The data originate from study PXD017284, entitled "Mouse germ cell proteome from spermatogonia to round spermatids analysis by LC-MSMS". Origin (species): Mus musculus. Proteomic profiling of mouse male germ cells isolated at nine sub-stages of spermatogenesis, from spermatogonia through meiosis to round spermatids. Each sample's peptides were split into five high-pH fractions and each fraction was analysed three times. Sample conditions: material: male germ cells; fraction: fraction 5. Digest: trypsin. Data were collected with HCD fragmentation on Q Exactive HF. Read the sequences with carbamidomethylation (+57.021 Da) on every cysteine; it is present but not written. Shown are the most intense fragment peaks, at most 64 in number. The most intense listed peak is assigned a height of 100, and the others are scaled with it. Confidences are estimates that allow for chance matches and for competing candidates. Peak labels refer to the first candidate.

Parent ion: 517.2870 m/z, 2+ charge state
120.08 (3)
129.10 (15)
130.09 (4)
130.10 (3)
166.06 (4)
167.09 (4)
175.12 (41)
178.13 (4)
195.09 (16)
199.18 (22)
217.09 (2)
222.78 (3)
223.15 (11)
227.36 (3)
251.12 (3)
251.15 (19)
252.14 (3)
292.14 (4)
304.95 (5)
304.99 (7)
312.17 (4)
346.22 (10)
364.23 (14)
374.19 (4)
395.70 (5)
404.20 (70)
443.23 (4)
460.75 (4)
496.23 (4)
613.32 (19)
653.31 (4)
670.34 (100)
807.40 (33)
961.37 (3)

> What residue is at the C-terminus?
Arginine (R).

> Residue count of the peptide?
Residue count: 9.

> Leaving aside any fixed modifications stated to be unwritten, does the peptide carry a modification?
No, nothing to report.

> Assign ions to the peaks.
175.12: y1; 312.17: y2; 613.32: y5; 670.34: y6; 807.40: y7; 404.20: y7^2; 364.23: b3; 653.31: y6-17; 346.22: b3-18; 199.18: a2; 167.09: int(HG-28); 195.09: int(HG); 223.15: int(LH-28); 251.15: int(LH)

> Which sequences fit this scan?
1. ILHGGMIHR, probability 99%

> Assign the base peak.
m/z 670.34 is identified as y6, representing the last 6 residues (GGMIHR), charge 1+.

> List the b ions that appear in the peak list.
b3.

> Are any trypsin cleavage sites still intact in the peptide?
The peptide contains none.